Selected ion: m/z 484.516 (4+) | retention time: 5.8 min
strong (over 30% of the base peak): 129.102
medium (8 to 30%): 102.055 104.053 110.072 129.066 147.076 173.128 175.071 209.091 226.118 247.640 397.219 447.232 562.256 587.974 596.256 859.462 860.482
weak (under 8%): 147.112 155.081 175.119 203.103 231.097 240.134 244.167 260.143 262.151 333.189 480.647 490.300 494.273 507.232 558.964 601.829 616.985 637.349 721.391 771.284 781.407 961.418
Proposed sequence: NKPGPPAANTKPNSAGSAKK - 0.90
Modifications: none; Calculated monoisotopic mass: 1934.0334 Da; Cleavages seen: 7 of 19; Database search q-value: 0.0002; Source protein: Coiled-coil domain-containing protein 13 (Ccdc13, D3YV10); Location: 616-635
Peak annotations:
y(1)-H2O+	129.102
y(9)+	859.462
b(4)+	397.219
b(5)++	247.640
b(2)-NH3+	226.118
y(1)+	147.112
b(5)+	494.273
y(15)++	721.391
y(13)++	637.349
y(5)+	490.300
y(12)++	601.829
internal-PAA	240.134

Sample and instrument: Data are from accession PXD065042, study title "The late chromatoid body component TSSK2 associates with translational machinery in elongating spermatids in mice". The specimen is from Mus musculus. The study asks what the late chromatoid body does in elongating mouse spermatids, by identifying proteins that interact with its marker kinase TSSK2. TSSK2 complexes were immunoprecipitated from adult mouse testis lysate in two replicates and compared with a control mouse IgG immunoprecipitation by LC-MS/MS. Sample details: strain: C57BL/6; material: testis lysate; treatment: anti-TSSK2 immunoprecipitation; extract: co-immunoprecipitation on Protein G beads. The peptides result from digestion with trypsin. Mass spectrometer Q Exactive HF, fragmentation HCD.